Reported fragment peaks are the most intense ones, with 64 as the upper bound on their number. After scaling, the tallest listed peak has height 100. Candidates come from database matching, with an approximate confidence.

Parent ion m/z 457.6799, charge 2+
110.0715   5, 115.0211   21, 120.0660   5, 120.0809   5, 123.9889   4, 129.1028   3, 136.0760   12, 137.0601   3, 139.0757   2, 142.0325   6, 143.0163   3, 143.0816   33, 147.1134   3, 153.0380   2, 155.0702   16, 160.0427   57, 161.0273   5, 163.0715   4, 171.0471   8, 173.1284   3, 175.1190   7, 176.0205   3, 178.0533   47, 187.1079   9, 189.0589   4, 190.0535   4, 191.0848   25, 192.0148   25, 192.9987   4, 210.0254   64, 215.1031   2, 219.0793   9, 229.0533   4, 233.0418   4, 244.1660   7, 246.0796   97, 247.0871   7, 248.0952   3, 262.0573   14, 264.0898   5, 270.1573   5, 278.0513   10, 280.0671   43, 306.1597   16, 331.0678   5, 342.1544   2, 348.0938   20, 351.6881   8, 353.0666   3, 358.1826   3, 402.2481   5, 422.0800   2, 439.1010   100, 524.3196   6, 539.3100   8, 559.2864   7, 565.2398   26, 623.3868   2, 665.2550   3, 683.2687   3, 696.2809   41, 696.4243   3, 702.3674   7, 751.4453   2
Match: SMMGSDMR (about even)
Peak identities: 175.1190: y1 | 191.0848: a2 | 219.0793: b2 | 306.1597: y2 | 565.2398: y5 | 696.2809: y6

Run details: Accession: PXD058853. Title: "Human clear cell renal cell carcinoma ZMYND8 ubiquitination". Origin (species): Homo sapiens. Peptides were generated by digestion with trypsin. Measured on LTQ Orbitrap Elite. Fragment peaks have been charge-reduced to 1+ wherever their charge could be determined.